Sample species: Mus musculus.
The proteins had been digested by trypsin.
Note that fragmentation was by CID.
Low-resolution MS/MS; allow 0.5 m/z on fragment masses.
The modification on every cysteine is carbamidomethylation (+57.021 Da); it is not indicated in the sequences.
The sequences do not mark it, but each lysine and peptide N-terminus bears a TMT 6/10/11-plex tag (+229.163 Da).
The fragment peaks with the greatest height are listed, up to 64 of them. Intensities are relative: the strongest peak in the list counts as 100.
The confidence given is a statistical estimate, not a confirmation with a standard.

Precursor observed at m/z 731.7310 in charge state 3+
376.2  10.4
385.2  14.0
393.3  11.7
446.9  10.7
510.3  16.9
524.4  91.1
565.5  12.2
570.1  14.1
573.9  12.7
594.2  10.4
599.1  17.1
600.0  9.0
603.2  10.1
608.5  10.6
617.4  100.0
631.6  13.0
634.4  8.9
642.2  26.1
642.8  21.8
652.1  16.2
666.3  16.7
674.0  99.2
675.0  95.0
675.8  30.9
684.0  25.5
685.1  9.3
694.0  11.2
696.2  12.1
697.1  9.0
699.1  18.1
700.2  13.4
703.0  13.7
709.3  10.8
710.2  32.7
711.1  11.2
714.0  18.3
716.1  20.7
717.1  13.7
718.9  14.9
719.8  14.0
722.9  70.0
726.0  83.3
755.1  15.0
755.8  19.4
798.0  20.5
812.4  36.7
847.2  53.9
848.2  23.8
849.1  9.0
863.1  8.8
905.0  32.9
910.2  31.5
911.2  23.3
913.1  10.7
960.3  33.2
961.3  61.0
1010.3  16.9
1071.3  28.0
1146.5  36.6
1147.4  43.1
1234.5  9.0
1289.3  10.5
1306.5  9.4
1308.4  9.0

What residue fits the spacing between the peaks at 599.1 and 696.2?
The difference is 97.1, which corresponds to proline (P), residue mass 97.1.

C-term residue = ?
Arginine, i.e. R.

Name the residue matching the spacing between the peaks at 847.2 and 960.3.
The step is 113.1; leucine or isoleucine (L/I) has residue mass 113.1 and matches it.

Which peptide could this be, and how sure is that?
1. GNPTPTLHWLYNGQPLR [0.99]

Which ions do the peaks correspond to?
* 385.2 = y3
* 524.4 = b8²⁺
* 570.1 = y5
* 573.9 = y9²⁺
* 599.1 = b4
* 600.0 = b4 iso1
* 617.4 = b9²⁺
* 642.2 = y10²⁺
* 674.0 = b10²⁺
* 684.0 = y6
* 685.1 = y6 iso1
* 696.2 = b5
* 699.1 = y11²⁺
* 755.1 = b11²⁺
* 798.0 = y13²⁺
* 812.4 = b12²⁺
* 847.2 = y7
* 905.0 = b14²⁺
* 910.2 = b7
* 911.2 = b7 iso1
* 960.3 = y8
* 1010.3 = b16²⁺
* 1146.5 = y9

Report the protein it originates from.
NT-3 growth factor receptor (Ntrk3, Q6VNS1), residues 327 to 343.

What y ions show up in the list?
y3, y5, y6, y7, y8, y9, y10, y11 and y13.

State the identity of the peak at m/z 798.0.
It is y13²⁺ at m/z 798.0: the last 13 residues (PTLHWLYNGQPLR), charge 2+.